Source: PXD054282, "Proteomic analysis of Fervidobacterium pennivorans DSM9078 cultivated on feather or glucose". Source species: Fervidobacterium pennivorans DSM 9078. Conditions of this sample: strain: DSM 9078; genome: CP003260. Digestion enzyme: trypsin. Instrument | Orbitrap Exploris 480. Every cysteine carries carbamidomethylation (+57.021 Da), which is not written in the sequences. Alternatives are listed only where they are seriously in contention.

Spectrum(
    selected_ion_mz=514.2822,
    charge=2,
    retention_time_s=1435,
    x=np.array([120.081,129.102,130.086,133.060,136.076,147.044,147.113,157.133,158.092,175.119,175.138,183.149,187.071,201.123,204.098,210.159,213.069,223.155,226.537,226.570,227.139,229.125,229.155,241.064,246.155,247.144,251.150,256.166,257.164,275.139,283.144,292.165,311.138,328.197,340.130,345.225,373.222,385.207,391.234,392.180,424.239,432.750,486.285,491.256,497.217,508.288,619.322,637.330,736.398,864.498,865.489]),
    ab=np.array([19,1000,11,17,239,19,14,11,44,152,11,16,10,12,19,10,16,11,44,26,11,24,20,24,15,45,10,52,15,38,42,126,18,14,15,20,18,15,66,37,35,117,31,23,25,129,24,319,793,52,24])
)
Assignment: YKVEYVAR
Confidence: secure, 99%
Mods: none | Theoretical neutral mass: 1026.5498 Da | Protein: 2,3,4,5-tetrahydropyridine-2,6-dicarboxylate N-acetyltransferase (dapH, H9UAB1) | Location: 81-88 | Order not fixed by the main ion series: none
Assignments:
m/z 136.076: immonium Y
m/z 158.092: y1-NH3
m/z 175.119: y1
m/z 246.155: y2
m/z 275.139: b2-NH3
m/z 292.165: b2
m/z 328.197: y3-NH3
m/z 345.225: y3
m/z 373.222: b3-H2O
m/z 391.234: b3
m/z 392.180: int(VEY)
m/z 424.239: y7-NH3²⁺
m/z 432.750: y7²⁺
m/z 491.256: y4-NH3
m/z 508.288: y4
m/z 619.322: y5-H2O
m/z 637.330: y5
m/z 736.398: y6
m/z 864.498: y7